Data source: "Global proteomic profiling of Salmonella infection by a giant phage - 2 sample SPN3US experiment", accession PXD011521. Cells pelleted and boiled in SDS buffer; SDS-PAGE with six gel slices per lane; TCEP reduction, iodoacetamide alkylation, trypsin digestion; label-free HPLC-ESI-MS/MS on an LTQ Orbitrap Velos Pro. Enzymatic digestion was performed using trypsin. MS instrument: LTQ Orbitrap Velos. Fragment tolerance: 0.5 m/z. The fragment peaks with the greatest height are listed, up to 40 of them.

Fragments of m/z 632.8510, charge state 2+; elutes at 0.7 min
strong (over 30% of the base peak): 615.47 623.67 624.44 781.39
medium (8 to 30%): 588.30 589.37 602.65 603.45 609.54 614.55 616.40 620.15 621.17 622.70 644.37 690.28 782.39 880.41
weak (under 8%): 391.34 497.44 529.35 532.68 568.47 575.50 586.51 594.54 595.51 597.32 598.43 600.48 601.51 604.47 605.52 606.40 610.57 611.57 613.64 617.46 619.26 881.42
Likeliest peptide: EAALVHDALVAR
Estimated probability: 0.99
Modified residues: none
Calculated mass: 1263.6935 Da
Error: -4.8 ppm
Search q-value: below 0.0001
Precursor neutral mass: 1263.687 Da
Peaks accounted for:
ion	m/z
y5	529.35
y6	644.37
y7	781.39
y7 2+	391.34
y8	880.41
y9 2+	497.44
y11 2+	568.47
b6	621.17
precursor-H2O 2+	623.67
y7 isotope	782.39
y8 isotope	881.42